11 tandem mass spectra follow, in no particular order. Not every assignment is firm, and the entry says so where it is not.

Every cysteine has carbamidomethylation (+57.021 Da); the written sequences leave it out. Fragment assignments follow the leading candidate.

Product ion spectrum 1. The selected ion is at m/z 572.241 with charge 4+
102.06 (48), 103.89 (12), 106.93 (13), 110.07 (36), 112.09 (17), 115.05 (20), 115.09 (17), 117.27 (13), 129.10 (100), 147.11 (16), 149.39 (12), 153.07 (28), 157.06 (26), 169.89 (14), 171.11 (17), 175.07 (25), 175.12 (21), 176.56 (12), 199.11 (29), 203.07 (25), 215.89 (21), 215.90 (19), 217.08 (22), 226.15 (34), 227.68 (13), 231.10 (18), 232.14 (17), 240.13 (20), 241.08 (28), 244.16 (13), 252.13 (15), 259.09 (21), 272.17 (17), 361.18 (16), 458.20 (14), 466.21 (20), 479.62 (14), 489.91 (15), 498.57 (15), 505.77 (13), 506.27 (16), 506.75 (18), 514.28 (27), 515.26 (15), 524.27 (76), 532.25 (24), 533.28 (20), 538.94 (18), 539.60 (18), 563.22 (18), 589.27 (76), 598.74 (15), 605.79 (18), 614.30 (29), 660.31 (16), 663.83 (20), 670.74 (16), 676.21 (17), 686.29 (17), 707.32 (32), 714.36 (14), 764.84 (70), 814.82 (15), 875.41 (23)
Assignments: -
Leading candidate: no reliable match

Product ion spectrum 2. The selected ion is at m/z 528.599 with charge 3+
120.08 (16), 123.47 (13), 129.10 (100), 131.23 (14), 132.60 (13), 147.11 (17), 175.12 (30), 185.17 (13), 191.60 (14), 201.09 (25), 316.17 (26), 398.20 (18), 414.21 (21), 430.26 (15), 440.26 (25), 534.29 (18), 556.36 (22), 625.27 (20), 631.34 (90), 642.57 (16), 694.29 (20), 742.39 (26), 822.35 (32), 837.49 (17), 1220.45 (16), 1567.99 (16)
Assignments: -
Leading candidate: unknown

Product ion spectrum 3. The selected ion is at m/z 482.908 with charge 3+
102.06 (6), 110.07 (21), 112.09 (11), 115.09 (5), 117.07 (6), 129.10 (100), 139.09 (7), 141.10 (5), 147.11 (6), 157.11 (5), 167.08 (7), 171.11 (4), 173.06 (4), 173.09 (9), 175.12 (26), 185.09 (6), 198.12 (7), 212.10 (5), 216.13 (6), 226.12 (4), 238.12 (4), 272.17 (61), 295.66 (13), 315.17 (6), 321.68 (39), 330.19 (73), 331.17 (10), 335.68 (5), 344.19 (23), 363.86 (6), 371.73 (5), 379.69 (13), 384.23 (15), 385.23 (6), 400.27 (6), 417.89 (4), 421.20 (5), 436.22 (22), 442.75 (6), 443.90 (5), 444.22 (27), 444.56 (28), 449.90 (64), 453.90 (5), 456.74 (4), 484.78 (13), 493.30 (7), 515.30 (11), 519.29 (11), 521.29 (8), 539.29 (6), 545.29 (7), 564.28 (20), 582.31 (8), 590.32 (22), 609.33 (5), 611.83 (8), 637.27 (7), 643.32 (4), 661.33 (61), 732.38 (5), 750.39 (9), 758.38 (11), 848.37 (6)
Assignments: y1 +R (175.12), y2 +P (272.17), y5 +PST[+79.9663] (637.27), y7 +PN (848.37), b2 +KS (216.13), b4 +PA (384.23), y1-H2O (157.11), y5-H3PO4 (539.29), y7-H3PO4 (750.39), b2-H2O (198.12), b6-NH3 (582.31), imm(R-NH3) (112.09), b4 isotope (385.23)
Leading candidate: KSPAKSPNPST[+79.9663]PR (prob. 80%) / KSPAKSPNPS[+79.9663]TPR (prob. 20%)

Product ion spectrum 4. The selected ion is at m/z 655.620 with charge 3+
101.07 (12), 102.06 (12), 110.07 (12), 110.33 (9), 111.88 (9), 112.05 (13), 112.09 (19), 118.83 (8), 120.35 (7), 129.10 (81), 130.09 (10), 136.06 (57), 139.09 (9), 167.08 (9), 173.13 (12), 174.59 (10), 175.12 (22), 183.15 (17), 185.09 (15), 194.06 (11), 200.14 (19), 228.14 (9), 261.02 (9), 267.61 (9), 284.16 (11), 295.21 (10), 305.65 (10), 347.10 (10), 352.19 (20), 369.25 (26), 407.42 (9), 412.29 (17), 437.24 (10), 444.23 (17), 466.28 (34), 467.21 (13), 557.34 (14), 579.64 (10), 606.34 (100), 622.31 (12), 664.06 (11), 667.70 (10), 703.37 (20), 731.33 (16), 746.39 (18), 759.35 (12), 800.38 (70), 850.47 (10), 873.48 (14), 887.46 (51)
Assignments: -
Leading candidate: no reliable match

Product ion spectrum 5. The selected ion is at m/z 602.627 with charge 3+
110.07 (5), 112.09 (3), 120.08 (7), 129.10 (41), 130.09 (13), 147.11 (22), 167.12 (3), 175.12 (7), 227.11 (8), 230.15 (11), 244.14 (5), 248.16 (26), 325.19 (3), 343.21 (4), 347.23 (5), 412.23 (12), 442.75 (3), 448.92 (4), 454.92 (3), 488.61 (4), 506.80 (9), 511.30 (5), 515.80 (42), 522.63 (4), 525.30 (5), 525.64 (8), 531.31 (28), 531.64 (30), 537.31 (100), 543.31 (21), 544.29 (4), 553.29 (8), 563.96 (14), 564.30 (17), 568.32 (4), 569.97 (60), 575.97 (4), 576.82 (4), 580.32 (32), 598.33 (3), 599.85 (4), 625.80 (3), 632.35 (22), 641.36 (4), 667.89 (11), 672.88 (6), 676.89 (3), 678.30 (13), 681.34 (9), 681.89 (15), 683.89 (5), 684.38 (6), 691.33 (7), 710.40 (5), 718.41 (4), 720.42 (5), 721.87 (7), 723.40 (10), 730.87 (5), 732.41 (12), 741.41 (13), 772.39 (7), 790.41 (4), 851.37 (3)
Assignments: y1 +K (147.11), y2 +T (248.16), y3 +V (347.23), y7 (720.42), y10++ +PGR (515.80), b2 +SR (244.14), b3 +V (343.21), y1-H2O (129.10), y1-NH3 (130.09), y2-H2O (230.15), y10-H2O++ (506.80), y12-H3PO4++ (599.85), b2-NH3 (227.11), b4-H3PO4 (412.23), b5-H3PO4 (511.30), b6-H3PO4 (678.30), b13-H3PO4++ (681.34), b14-H3PO4++ (730.87), p-H3PO4+++ (569.97), imm(R-NH3) (112.09)
Leading candidate: SRVS[+79.9663]VS[+79.9663]PGRTSGKVTK (prob. 95%)
Chemical formula: C68H126N24O29P2
Calculated mass: 1804.8598 Da

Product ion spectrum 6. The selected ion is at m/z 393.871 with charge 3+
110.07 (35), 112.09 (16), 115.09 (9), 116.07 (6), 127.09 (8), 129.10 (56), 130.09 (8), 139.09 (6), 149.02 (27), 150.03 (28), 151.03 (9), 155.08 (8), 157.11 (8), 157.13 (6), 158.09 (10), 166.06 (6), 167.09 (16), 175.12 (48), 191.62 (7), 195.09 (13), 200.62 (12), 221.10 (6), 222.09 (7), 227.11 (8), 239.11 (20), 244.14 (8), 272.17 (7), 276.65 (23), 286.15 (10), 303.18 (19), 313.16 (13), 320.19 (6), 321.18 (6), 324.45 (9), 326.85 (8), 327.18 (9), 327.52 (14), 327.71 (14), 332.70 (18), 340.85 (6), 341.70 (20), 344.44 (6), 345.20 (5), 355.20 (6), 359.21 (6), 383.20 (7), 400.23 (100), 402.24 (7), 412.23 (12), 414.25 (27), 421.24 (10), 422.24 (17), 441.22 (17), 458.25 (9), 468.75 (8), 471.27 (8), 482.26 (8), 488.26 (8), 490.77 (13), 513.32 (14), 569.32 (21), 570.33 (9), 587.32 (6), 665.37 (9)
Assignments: y1 +R (175.12), y2 +Q (303.18), y3 +P (400.23), y3++ (200.62), y4 +L (513.32), b2 +SR (244.14), y1-H2O (157.11), y1-NH3 (158.09), y2-NH3 (286.15), y3-NH3 (383.20), b2-NH3 (227.11), b3-H3PO4 (313.16), b4-H3PO4 (441.22), b5-H3PO4 (569.32), b6-H3PO4++ (341.70), imm(R-NH3) (112.09), b5-H3PO4 isotope (570.33)
Leading candidate: SRS[+79.9663]QKLPQR (prob. 95%)
Chemical formula: C45H83N18O17P
Calculated mass: 1178.5921 Da

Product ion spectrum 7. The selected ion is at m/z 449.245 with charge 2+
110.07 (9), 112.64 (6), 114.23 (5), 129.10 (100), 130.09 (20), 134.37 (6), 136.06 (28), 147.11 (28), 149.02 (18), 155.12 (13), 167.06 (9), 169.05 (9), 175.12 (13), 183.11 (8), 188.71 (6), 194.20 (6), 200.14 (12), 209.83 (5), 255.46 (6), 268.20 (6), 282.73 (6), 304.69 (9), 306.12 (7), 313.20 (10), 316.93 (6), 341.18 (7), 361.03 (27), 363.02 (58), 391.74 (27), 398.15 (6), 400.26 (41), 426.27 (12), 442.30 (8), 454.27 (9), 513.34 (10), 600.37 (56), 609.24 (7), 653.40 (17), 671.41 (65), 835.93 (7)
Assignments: y1 +K (147.11), b2 +KA (200.14), y1-H2O (129.10), y1-NH3 (130.09), y4-H3PO4 (442.30), y5-H3PO4 (513.34), y6-H3PO4 (600.37), y7-H3PO4 (671.41), b2-NH3 (183.11), b4-NH3 (341.18), b5-NH3 (454.27), b7-H3PO4 (653.40), p-H3PO4++ (400.26)
Leading candidate: KASAIS[+79.9663]IK (prob. 75%) / KASLLS[+79.9663]AK (prob. 15%)

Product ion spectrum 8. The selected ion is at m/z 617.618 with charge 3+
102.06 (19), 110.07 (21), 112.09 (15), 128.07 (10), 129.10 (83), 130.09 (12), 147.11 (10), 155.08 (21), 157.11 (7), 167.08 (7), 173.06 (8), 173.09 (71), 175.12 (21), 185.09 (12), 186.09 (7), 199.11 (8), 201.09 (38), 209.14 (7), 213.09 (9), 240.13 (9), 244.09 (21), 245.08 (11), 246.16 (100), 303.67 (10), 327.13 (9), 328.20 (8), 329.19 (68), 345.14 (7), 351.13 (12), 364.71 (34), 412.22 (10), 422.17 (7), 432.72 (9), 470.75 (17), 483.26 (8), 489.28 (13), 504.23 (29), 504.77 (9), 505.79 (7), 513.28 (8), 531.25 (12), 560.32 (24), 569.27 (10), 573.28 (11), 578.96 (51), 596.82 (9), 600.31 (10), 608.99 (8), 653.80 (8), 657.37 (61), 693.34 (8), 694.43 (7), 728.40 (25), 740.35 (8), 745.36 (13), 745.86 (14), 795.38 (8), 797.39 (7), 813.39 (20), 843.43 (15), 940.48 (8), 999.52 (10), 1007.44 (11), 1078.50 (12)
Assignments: y1 +R (175.12), y2 +A (246.16), y4 +KD (489.28), y5 +A (560.32), y6 +P (657.37), y6++ (329.19), y7 +A (728.40), y7++ (364.71), y8 +D (843.43), y9 +P (940.48), y9++ (470.75), b4 (328.20), b6 +NA (513.28), b7 +S (600.31), y1-H2O (157.11), b3-NH3 (240.13), b10-H3PO4 (813.39), internal-PAKD (412.22), internal-PAKDA (483.26), imm(R-NH3) (112.09)
Leading candidate: KGAANASGSS[+79.9663]PDAPAKDAR (prob. 65%) / KGAANASGS[+79.9663]SPDAPAKDAR (prob. 30%)

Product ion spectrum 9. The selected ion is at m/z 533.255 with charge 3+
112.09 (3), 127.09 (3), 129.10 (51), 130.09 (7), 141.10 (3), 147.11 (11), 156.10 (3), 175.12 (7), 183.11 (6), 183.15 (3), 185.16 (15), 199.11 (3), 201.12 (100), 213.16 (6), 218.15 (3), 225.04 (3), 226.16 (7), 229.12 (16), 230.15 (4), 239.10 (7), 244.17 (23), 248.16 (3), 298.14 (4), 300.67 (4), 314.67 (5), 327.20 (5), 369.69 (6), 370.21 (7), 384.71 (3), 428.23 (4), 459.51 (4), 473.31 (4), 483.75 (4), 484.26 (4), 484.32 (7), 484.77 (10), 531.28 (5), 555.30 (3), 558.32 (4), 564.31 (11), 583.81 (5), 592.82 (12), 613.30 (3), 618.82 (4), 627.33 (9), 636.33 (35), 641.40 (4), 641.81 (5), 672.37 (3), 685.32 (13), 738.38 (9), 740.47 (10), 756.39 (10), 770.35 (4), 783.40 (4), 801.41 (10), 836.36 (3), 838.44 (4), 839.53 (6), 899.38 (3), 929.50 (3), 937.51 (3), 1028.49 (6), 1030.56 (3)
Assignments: y1 +K (147.11), y2 +P (244.17), y7 (770.35), y8 +E (899.38), y11++ +PTK (613.30), y12++ +G (641.81), y13++ +S (685.32), b2 +DL (229.12), y1-H2O (129.10), y1-NH3 (130.09), y2-H2O (226.16), y4-H3PO4 (370.21), y7-H3PO4 (672.37), y8-H3PO4 (801.41), y9-H3PO4 (929.50), y10-H3PO4 (1030.56), y11-H3PO4++ (564.31), y12-H3PO4++ (592.82), y13-H3PO4++ (636.33), b3-H2O (298.14), a2 (201.12), internal-PT (199.11), internal-TK (230.15), internal-PTK (327.20)
Leading candidate: DLSGPTKESSKGS[+79.9663]PK (prob. 85%) / DLSGPTKESS[+79.9663]KGSPK (prob. 5%) / DLSGPTKES[+79.9663]SKGSPK (prob. 5%)
Chemical formula: C63H109N18O28P
Calculated mass: 1596.7396 Da

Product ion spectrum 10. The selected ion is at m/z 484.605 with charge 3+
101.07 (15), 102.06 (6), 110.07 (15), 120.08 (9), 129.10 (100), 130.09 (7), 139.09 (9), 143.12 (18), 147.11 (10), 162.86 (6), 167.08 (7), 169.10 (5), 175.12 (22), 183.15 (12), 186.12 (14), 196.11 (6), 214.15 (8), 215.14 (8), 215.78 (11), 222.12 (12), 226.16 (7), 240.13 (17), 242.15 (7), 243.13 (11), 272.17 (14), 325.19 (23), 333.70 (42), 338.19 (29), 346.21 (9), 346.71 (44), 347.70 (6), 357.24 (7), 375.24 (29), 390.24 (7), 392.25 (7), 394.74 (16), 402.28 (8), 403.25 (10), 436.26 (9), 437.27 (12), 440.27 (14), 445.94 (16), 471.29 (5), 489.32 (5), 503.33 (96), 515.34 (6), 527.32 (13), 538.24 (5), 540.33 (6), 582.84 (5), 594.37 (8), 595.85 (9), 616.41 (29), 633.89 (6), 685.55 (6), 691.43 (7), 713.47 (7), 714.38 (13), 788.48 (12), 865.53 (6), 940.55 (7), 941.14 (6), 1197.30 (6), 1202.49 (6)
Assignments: y1 +K (147.11), y3 +VR (402.28), y4 +T (503.33), y5 +I (616.41), y6 +P (713.47), y6++ (357.24), b4 (471.29), y1-H2O (129.10), y1-NH3 (130.09), b2-NH3 (240.13), b2-H2O++ (120.08), imm(Q) (101.07)
Leading candidate: KQITTS[+79.9663]PITVRK (prob. 70%) / KQITT[+79.9663]SPITVRK (prob. 25%)

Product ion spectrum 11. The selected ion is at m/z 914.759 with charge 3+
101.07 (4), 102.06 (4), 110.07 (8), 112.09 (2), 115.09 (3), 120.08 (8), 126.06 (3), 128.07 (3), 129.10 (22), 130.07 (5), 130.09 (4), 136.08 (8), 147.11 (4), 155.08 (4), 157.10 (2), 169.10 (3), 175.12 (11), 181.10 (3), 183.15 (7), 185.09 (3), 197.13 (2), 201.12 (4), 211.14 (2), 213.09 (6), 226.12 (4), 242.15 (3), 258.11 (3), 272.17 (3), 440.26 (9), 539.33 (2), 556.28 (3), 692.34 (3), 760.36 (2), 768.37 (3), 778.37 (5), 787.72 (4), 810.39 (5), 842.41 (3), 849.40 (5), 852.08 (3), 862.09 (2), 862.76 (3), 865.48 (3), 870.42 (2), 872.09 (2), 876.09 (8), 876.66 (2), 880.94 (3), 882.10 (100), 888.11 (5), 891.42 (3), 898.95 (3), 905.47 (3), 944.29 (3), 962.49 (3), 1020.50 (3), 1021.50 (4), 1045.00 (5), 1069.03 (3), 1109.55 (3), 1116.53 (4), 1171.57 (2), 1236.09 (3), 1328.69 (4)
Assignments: -
Leading candidate: not identified

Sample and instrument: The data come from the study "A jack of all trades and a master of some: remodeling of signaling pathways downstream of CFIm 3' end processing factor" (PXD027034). The sample material stems from Homo sapiens. Mass spectrometer used: Q Exactive HF.